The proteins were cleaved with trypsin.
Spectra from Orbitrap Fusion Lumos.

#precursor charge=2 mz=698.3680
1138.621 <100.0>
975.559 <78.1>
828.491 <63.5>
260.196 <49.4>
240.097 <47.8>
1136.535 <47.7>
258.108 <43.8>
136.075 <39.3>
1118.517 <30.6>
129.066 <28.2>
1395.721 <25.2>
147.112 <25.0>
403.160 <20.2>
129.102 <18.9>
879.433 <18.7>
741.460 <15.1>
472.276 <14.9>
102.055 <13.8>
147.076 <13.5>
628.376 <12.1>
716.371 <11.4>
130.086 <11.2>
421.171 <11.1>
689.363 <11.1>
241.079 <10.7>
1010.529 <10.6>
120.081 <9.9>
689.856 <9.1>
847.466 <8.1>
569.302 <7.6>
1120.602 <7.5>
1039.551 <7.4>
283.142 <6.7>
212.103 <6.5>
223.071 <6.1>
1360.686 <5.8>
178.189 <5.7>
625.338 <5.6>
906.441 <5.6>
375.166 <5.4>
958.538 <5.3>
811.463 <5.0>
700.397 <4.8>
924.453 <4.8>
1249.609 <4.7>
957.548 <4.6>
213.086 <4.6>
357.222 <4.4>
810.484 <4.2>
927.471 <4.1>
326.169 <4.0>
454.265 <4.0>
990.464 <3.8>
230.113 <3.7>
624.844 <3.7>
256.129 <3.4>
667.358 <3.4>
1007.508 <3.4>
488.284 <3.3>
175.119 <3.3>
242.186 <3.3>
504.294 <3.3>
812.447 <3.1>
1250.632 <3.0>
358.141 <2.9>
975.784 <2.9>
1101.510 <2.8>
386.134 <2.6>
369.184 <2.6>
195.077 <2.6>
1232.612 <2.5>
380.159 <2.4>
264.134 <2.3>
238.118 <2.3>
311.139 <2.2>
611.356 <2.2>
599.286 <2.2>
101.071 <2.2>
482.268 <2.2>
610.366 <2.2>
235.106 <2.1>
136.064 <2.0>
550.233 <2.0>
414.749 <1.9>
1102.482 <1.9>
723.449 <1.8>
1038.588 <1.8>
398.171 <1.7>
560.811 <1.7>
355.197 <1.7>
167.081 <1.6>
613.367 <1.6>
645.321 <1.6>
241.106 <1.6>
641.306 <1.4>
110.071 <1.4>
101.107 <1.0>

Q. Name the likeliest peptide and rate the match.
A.
#1 EQYFSLRPDLK (firm, 99%)

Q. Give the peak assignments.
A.
mz,ion
101.071,imm. Q
101.107,imm. K
102.055,a1
120.081,imm. F
129.102,y1-18
130.086,y1-17
136.075,imm. Y
147.112,y1
213.086,PD internal
230.113,a2
235.106,FS internal
240.097,b2-18
241.079,b2-17
242.186,y2-18
258.108,b2
260.196,y2
283.142,YF-28 internal
311.139,YF internal
326.169,PDL internal
357.222,SLR internal
369.184,RPD internal
380.159,YFS-18 internal
398.171,YFS internal
403.160,b3-18
414.749,y7^2
421.171,b3
454.265,y4-18
472.276,y4
482.268,LRPD internal
488.284,y8^2
504.294,FSLR internal
550.233,b4-18
560.811,y9-18^2
610.366,y5-18
624.844,y10-18^2
628.376,y5
689.363,prec-18^2
689.856,prec-17^2
723.449,y6-18
741.460,y6
810.484,y7-18
811.463,y7-17
828.491,y7
906.441,b7-18
924.453,b7
957.548,y8-18
958.538,y8-17
975.559,y8
1118.517,b9-18
1120.602,y9-18
1136.535,b9
1138.621,y9
1249.609,b10
1395.721,prec

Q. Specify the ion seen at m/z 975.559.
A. m/z 975.559: y8, the last 8 residues (FSLRPDLK), charge 1+.

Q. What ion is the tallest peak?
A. m/z 1138.621 is y9: the last 9 residues (YFSLRPDLK), charge 1+.